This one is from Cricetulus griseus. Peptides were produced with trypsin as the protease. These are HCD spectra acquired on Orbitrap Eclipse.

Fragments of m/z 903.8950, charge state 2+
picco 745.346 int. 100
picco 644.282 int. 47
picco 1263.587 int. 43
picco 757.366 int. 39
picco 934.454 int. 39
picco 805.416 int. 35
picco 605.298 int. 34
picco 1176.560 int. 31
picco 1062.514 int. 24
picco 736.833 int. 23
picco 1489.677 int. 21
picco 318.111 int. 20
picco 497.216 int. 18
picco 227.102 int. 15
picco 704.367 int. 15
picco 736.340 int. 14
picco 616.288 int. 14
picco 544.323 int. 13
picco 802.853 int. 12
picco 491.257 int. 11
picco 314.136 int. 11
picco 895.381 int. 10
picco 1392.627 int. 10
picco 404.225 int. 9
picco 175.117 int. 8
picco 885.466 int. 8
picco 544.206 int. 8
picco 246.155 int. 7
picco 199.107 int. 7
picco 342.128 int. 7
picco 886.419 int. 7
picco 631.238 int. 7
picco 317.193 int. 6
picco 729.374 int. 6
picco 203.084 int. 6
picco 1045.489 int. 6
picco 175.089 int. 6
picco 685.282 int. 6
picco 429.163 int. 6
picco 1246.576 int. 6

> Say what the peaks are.
175.089	a2
175.117	y1
199.107	internal-PE-CO
203.084	b2
227.102	internal-PE
246.155	y2
314.136	internal-PES
317.193	y3
318.111	b3
342.128	internal-DPE
404.225	y4
429.163	internal-DPES
491.257	y5
544.206	b5
605.298	y6
631.238	b6
704.367	y7
736.340	y14-H2O²⁺
736.833	y14-NH3²⁺
745.346	y14²⁺
802.853	y15²⁺
805.416	y8
895.381	parent-NH3²⁺
934.454	y9
1045.489	y10-NH3
1062.514	y10
1176.560	y11
1246.576	y12-NH3
1263.587	y12
1392.627	y13
1489.677	y14

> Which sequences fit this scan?
- MADPESNQETVNSSAAR (almost certain)